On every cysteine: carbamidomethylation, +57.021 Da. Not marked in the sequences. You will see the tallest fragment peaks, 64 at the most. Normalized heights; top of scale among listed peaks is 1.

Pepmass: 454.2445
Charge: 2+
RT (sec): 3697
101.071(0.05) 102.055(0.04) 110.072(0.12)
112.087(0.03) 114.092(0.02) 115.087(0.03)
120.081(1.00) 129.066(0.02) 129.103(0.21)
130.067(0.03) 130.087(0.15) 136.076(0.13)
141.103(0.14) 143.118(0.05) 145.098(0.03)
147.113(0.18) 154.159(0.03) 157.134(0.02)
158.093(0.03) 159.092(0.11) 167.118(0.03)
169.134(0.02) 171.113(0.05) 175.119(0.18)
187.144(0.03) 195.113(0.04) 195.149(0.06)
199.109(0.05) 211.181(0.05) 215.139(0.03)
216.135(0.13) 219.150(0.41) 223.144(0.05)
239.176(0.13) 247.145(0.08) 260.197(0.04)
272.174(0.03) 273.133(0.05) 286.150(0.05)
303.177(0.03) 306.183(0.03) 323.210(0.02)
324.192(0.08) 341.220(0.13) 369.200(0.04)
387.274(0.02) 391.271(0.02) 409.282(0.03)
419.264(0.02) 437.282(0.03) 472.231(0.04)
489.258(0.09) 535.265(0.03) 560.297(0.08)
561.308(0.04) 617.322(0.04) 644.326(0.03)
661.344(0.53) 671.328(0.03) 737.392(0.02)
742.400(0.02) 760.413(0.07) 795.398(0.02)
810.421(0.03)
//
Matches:
1. FVTAWQR, high
Modifications: none | Theoretical neutral mass: 906.4712 Da | Backbone bonds with an ion: 6 of 6 | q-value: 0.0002 | Order not shown by the fragments: none
Fragment matches: imm Q = 101.071, imm R-NH3 = 112.087, imm F = 120.081, y_1-NH3 = 158.093, imm W = 159.092, y_1 = 175.119, a_2 = 219.150, b_2 = 247.145, y_2-NH3 = 286.150, y_2 = 303.177, y_3-NH3 = 472.231, y_3 = 489.258, y_4 = 560.297, y_5 = 661.344, y_6-H2O = 742.400, y_6 = 760.413

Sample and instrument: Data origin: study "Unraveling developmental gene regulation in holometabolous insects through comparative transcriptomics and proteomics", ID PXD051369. The sample was obtained from Bombyx mori. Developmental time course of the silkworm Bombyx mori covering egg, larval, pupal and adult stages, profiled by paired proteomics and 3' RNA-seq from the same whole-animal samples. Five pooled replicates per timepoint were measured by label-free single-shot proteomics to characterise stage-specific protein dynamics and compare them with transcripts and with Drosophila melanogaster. Digestion: trypsin. Data were collected with HCD fragmentation on Orbitrap Exploris 480.